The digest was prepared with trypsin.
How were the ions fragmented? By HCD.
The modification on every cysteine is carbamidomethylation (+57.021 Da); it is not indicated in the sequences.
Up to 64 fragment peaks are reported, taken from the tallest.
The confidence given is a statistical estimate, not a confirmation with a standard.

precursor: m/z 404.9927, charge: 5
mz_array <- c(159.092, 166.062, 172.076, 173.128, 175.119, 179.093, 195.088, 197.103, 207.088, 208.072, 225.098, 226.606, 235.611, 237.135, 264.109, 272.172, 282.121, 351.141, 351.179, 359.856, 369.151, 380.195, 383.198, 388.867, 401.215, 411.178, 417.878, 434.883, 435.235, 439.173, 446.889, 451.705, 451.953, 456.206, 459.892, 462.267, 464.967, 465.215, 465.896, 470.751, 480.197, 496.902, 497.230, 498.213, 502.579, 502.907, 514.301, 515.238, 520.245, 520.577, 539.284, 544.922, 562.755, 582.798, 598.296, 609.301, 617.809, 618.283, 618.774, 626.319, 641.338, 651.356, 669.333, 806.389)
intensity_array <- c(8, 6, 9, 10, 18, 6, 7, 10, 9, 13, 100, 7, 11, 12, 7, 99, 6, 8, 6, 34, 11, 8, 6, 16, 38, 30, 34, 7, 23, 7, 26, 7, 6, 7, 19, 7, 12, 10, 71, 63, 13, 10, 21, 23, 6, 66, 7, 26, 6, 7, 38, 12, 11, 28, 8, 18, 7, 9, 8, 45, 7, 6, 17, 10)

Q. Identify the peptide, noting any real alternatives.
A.
- SHWSQGSSSHASRPQEPR (very high)

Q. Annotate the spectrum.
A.
159.092: imm. W
175.119: y1
197.103: a2
207.088: b2-H2O
225.098: b2
272.172: y2
359.856: y9+++
388.867: y10+++
401.215: y3
411.178: b3
417.878: y11+++
435.235: y7++
446.889: y12+++
465.896: y13+++
470.751: y8++
480.197: b4-H2O
498.213: b4
539.284: y9++
582.798: y10++
609.301: y5-NH3

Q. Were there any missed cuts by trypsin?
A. None.

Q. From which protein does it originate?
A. E3 ubiquitin-protein ligase Arkadia (RNF111, Q6ZNA4), residues 346 to 363.